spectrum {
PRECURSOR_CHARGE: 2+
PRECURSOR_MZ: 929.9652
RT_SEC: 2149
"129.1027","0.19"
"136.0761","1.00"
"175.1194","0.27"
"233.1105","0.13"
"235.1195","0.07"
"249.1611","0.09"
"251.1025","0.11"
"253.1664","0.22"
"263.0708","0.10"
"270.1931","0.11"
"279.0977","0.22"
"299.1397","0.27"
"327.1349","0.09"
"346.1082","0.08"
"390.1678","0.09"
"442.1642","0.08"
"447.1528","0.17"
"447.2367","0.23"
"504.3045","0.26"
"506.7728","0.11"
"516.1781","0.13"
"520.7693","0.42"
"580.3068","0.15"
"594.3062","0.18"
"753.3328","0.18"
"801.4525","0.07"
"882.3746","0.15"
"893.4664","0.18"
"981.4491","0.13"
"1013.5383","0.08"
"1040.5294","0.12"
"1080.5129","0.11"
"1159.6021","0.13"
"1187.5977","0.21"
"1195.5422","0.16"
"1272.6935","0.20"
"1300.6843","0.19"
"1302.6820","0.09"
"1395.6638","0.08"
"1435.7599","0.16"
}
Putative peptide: LRPHPYEFFLYYDV
Probability: 99%
Molecular formula: C93H123N19O22
Theoretical neutral mass: 1857.9090 Da
Mass error: +3.7 ppm
Matched intensity: 64%
Backbone bonds with an ion: 7 of 13
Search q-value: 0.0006
Protein match: Glutamine synthetase (glnA, A0A0K2G9R8)
Organism: Nitrospira moscoviensis
Residues whose order the peaks leave open: L1-R2, P3-H4, P5-E7, D13-V14
Peak labels:
mz,ion
233.1105,y2
270.1931,b2
504.3045,b4
893.4664,b7
447.2367,b7^2+
1040.5294,b8
520.7693,b8^2+
1187.5977,b9
594.3062,b9^2+
1300.6843,b10
253.1664,b2-NH3
1159.6021,a9
1272.6935,a10
235.1195,int. PH
251.1025,int. YD-CO
279.0977,int. YD
299.1397,int. YY-CO
327.1349,int. YY
390.1678,int. PYE
442.1642,int. YYD
136.0761,immonium Y

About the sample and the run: The sample was sourced from Nitrospira moscoviensis. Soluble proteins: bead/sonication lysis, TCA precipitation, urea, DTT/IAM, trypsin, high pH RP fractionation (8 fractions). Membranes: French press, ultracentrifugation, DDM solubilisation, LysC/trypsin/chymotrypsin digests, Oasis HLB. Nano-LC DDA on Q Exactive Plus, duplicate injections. Experimental condition: strain: M-1; genome: NZ_CP011801.1; material: cells; medium: NOB mineral salts medium with nitrite; setting: membrane bioreactor, steady state; extract: membrane protein fraction (DDM solubilised). Protease: trypsin.